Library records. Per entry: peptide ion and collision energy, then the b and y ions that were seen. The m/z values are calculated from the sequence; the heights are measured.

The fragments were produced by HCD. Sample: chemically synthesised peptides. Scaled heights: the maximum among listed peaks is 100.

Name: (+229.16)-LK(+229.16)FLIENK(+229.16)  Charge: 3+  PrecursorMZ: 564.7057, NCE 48
343.25 68 b1
350.76 78 b2 2+
376.28 57 y1
424.29 100 b3 2+
480.84 60 b4 2+
490.32 61 y2
537.38 13 b5 2+
601.90 8 b6 2+
619.36 53 y3
658.92 3 b7 2+
675.43 6 y7 2+
700.51 21 b2
732.45 31 y4
845.53 14 y5
847.58 17 b3
960.66 11 b4
992.60 8 y6
1073.75 3 b5

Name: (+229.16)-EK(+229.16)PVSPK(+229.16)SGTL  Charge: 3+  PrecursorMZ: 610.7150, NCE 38
132.10 6 y1
233.15 7 y2
358.74 95 b2 2+
359.21 31 b1
407.27 17 b3 2+
416.26 15 y6 2+
456.80 77 b4 2+
500.32 100 b5 2+
557.84 9 y9 2+
716.47 26 b2
727.47 10 b7 2+
734.46 8 y5
736.47 53 y10 2+
799.50 9 b9 2+
831.51 82 y6
912.59 12 b4
918.55 51 y7
999.62 17 b5
1114.67 65 y9

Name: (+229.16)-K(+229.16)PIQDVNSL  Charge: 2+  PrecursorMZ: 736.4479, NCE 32
219.13 5 y2
333.18 4 y3
463.32 9 b4 2+
520.83 100 b5 2+
570.36 36 b6 2+
587.43 28 b1
627.38 66 b7 2+
670.90 34 b8 2+
675.33 1 y6
797.56 3 b3
885.47 6 y8
925.62 4 b4
1040.65 8 b5
1139.72 4 b6
1253.76 2 b7

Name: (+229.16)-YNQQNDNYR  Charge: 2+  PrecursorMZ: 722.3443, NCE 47
175.12 95 y1
338.18 26 y2
393.23 62 b1
452.23 100 y3
507.28 54 b2
567.25 7 y4
635.34 34 b3
681.30 9 y5
763.39 13 b4
992.46 12 b6
1051.46 8 y8

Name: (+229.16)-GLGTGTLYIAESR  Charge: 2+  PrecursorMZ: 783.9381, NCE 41
175.12 67 y1
262.15 100 y2
287.19 64 b1
391.19 10 y3
400.28 28 b2
457.30 22 b3
462.23 15 y4
558.34 17 b4
575.31 13 y5
615.37 26 b5
716.41 84 b6
738.38 15 y6
829.50 88 b7
851.46 8 y7
952.51 5 y8
992.56 53 b8
1009.53 13 y9
1105.65 8 b9
1110.58 5 y10
1167.60 20 y11
1176.68 5 b10
1280.68 8 y12